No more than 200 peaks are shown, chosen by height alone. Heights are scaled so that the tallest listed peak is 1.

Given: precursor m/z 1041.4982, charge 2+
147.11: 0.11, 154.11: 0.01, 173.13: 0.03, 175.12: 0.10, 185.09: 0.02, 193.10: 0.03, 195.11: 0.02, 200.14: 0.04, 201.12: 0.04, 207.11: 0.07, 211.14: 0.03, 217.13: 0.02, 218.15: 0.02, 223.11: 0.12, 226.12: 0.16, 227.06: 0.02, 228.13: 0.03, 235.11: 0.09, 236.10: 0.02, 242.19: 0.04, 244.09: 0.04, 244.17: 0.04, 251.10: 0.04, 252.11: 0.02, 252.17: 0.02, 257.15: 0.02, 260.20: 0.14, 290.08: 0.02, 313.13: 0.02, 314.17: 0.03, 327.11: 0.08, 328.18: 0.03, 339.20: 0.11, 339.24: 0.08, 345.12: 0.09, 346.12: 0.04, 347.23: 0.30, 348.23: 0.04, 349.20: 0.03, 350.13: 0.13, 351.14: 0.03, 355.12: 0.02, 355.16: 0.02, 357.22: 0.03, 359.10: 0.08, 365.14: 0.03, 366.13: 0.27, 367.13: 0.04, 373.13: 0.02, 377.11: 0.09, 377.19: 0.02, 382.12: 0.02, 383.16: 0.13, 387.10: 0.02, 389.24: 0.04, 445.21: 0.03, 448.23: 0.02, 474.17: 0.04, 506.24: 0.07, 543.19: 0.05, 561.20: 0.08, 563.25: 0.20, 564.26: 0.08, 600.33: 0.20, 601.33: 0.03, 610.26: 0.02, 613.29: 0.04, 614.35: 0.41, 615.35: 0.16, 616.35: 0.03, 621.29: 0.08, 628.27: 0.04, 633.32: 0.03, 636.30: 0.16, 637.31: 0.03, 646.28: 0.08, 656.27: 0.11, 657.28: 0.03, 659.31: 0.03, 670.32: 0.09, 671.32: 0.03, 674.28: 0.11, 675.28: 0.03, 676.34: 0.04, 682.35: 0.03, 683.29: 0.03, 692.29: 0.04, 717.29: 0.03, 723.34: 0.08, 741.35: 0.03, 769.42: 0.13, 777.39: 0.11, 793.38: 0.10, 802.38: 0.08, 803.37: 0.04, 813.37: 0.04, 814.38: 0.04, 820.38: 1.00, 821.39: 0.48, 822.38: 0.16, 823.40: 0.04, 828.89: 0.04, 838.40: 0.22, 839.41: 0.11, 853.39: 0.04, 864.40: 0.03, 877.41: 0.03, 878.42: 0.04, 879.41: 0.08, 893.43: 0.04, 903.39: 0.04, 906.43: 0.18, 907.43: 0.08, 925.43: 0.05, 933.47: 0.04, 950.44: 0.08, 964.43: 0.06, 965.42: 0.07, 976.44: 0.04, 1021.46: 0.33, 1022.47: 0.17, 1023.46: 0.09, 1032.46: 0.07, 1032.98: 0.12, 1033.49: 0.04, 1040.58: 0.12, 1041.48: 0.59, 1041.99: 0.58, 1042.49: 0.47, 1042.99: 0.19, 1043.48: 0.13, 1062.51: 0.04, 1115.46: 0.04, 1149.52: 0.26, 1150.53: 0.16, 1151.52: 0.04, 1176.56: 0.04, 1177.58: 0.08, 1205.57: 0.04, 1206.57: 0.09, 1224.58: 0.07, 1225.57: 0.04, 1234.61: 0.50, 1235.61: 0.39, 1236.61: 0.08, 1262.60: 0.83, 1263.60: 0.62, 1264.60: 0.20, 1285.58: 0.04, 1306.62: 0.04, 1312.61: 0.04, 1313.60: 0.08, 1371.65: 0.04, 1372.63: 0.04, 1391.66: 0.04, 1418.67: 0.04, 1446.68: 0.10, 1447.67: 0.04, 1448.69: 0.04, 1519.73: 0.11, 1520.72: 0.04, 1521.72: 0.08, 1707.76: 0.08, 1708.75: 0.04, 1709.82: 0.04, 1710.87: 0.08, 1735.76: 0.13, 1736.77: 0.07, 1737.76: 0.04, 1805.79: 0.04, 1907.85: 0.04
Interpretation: [+57.0215]-RYADLTEDQLPSC[+57.0215]ESLK
Estimated confidence: 0.55
Close rivals: RYAD[+57.0215]LTEDQLPSC[+57.0215]ESLK (0.15)
The fragments leave the site open.
Neutral mass: 2080.982 Da
Fragment assignments (best match): 147.11 y1 | 173.13 int SL-CO | 185.09 int PS | 201.12 int SL | 207.11 int YA-CO | 211.14 int LP | 235.11 int YA | 242.19 y2-H2O | 244.09 int DQ | 260.20 y2 | 290.08 int C[+57.0215]E | 327.11 int PSC[+57.0215]-H2O | 339.20 int QLP | 345.12 int PSC[+57.0215] | 346.12 int TED | 347.23 y3 | 348.23 y3 M+1 | 349.20 a2 | 350.13 int YAD | 351.14 int YAD M+1 | 355.12 int EDQ-H2O | 359.10 int SC[+57.0215]E-H2O | 373.13 int EDQ | 377.11 int SC[+57.0215]E | 377.19 b2 | 448.23 b3 | 474.17 int PSC[+57.0215]E | 561.20 int PSC[+57.0215]ES | 563.25 b4 | 564.26 b4 M+1 | 636.30 y5 | 659.31 b5-NH3 | 674.28 int PSC[+57.0215]ESL | 675.28 int PSC[+57.0215]ESL M+1 | 676.34 b5 | 723.34 y6 | 777.39 b6 | 802.38 y7-H2O | 820.38 y7 | 821.39 y7 M+1 | 853.39 y15++ | 903.39 b15-NH3++ | 906.43 b7 | 907.43 b7 M+1 | 933.47 y8 | 1021.46 b8 | 1022.47 b8 M+1 | 1032.98 p-NH3++ | 1033.49 p-NH3++ M+1 | 1149.52 b9 | 1150.53 b9 M+1 | 1151.52 b9 M+2 | 1176.56 y10 | 1234.61 a10 | 1235.61 a10 M+1 | 1236.61 a10 M+2 | 1262.60 b10 | 1263.60 b10 M+1 | 1264.60 b10 M+2 | 1446.68 b12 | 1519.73 y13 | 1520.72 y13 M+1 | 1521.72 y13 M+2 | 1707.76 a14 | 1708.75 a14 M+1 | 1735.76 b14 | 1736.77 b14 M+1 | 1805.79 b15-NH3

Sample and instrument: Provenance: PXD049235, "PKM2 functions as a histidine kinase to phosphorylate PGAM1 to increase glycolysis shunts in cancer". The sample analysed here came from Homo sapiens. Sample details: strain: A549; material: cells; extract: PGAM1 immunoprecipitate, in-gel digest. Cleaved with trypsin. Spectra were recorded on Q Exactive HF using HCD fragmentation.